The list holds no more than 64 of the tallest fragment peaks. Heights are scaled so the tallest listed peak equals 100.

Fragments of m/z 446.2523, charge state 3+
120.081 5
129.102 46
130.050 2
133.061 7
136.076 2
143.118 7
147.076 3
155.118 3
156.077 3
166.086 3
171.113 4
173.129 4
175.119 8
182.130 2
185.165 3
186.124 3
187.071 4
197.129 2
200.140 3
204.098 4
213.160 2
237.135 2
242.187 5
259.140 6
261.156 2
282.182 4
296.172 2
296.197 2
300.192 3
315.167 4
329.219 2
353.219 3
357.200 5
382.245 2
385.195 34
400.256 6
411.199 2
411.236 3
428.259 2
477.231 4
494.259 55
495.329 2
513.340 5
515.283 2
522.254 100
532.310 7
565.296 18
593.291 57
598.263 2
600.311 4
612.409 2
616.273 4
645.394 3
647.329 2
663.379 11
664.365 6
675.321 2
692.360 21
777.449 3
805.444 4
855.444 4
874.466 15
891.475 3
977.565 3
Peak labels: y1 (133.061) | int(AV-CO) (143.118) | b3-NH3^2 (156.077) | int(AV) (171.113) | int(VI-CO) (185.165) | y2-NH3 (187.071) | int(KA) (200.140) | y2 (204.098) | int(VI) (213.160) | int(IK) (242.187) | int(VIS-H2O) (282.182) | int(VIS) (300.192) | y3-NH3 (315.167) | int(SIK) (329.219) | a4 (357.200) | b4 (385.195) | int(SIKA) (400.256) | a5 (494.259) | y5-NH3 (515.283) | b5 (522.254) | y5 (532.310) | a6 (565.296) | b6 (593.291) | y6 (645.394) | a7 (664.365) | b7 (692.360) | a8 (777.449) | b8 (805.444) | b9-H2O (874.466)
Sequences that fit:
1) RNGGHAVISIKAN, almost certain
Modifications: none
Elemental formula: C56H97N21O17
Mass error: -1.5 ppm
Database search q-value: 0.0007
Protein match: rRNA 2'-O-methyltransferase fibrillarin (fib-1, Q22053)
Taxon: Caenorhabditis elegans
Measured neutral mass: 1335.735 Da
Termini: one end was not made by the enzyme
Residues the ladder does not order: R1-G4, S9-K11

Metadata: Sample from Caenorhabditis elegans. Conditions of this sample: strain: syp-4::ha(ie29); gfp::cosa-1(meIs8); genotype: HA-tagged SYP-4, GFP-tagged COSA-1; material: meiotic nuclei from germline; time: young adult (48 hours after L1); medium: peptone-enriched nematode growth medium with E. coli OP50; treatment: bait: anti-HA antibody (SYP-4::HA); extract: anti-HA immunoprecipitation, in-gel digestion. Proteolysis: chymotrypsin.